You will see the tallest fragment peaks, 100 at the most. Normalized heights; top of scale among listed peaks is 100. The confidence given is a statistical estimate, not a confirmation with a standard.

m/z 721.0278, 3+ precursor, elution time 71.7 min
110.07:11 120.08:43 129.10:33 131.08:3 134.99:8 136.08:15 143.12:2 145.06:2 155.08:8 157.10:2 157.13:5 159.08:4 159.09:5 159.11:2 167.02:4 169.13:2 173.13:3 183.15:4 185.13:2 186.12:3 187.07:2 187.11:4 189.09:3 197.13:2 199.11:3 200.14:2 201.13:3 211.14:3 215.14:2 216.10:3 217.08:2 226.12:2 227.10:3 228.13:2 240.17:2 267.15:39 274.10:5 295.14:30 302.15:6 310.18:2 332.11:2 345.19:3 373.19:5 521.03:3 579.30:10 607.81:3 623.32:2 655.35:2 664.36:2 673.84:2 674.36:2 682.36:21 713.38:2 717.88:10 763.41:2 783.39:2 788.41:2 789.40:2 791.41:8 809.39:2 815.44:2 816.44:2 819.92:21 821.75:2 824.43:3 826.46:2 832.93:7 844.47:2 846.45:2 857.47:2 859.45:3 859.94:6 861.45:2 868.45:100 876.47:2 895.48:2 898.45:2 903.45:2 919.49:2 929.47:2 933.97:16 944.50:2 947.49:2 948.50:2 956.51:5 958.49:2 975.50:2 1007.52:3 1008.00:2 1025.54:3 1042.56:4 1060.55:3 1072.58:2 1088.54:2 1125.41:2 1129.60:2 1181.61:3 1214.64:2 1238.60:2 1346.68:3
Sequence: FFMPGFAPLTSRGSQQYRA
Posterior probability: 0.90
PTMs: none
Calculated monoisotopic mass: 2160.0575 Da
Intensity explained: 62%
Bonds covered: 7 of 18
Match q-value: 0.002
Precursor neutral mass: 2160.062 Da
Matched peaks: 809.39 (y7), 682.36 (y12++), 717.88 (y13++ +A), 791.41 (y14++ +F), 819.92 (y15++ +G), 868.45 (y16++ +P), 579.30 (y16+++), 933.97 (y17++ +M), 295.14 (b2 +FF), 947.49 (y8-H2O), 1346.68 (y12-NH3), 673.84 (y12-NH3++), 859.45 (y16-H2O++), 859.94 (y16-NH3++), 267.15 (a2), 145.06 (GS internal), 155.08 (PG internal), 183.15 (PL-CO internal), 189.09 (TS internal), 197.13 (LT-H2O internal), 211.14 (PL internal), 215.14 (LT internal), 216.10 (SQ internal), 302.15 (PGF internal), 345.19 (TSR internal), 373.19 (PGFA internal), 120.08 (imm F), 136.08 (imm Y)

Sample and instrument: The study covers Escherichia coli and Homo sapiens. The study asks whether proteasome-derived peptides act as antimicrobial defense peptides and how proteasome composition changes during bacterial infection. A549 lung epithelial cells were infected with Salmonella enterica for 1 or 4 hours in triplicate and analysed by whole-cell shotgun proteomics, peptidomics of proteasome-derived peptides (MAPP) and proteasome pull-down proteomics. Sample details: strain: A549; material: cells. No protease was used to prepare these peptides. MS instrument: Orbitrap Exploris 480 | fragmentation: HCD.